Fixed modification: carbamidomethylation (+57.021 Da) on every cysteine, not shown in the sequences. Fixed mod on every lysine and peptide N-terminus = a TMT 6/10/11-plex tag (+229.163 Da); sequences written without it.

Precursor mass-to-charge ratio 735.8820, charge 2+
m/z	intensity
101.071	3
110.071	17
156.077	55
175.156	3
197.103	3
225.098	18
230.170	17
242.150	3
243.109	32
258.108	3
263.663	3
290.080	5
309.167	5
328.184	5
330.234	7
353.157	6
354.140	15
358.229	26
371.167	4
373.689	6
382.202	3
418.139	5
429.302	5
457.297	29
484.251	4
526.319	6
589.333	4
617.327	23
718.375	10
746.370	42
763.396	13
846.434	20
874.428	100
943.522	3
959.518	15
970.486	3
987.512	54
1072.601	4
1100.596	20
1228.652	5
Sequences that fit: {"QVCEQLIQSH": "almost certain"}
Mods: only the fixed ones | Formula: C59[13C]4H104N17[15N]O20S | Precursor error: -0.3 ppm | Explained intensity: 92% | Bond coverage: 9 of 9 | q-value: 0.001 | Protein match: Collagen alpha-1(XIV) chain (Col14a1, Q80X19) | Taxon: Mus musculus | Measured neutral mass: 1469.749 Da | Cleavage: one end was not made by the enzyme | Order not fixed by the main ion series: none
Fragment ions:
101.071  immonium Q
110.071  immonium H
156.077  y1
225.098  y2-H2O
230.170  whole tag
242.150  QL internal
243.109  y2
258.108  EQ internal
290.080  CE internal
330.234  a1
353.157  y3-H2O
354.140  y3-NH3
358.229  b1
371.167  y3
418.139  CEQ internal
429.302  a2
457.297  b2
484.251  y4
589.333  a3
617.327  b3
718.375  a4
746.370  b4
846.434  a5
874.428  b5
959.518  a6
970.486  b6-NH3
987.512  b6
1072.601  a7
1100.596  b7
1228.652  b8

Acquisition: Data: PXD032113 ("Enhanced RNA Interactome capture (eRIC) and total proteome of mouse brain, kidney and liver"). The sample was obtained from Mus musculus. The sample: strain: C57BL/6J; genotype: wild type. Digestion: trypsin. Acquisition instrument: Orbitrap Fusion Lumos.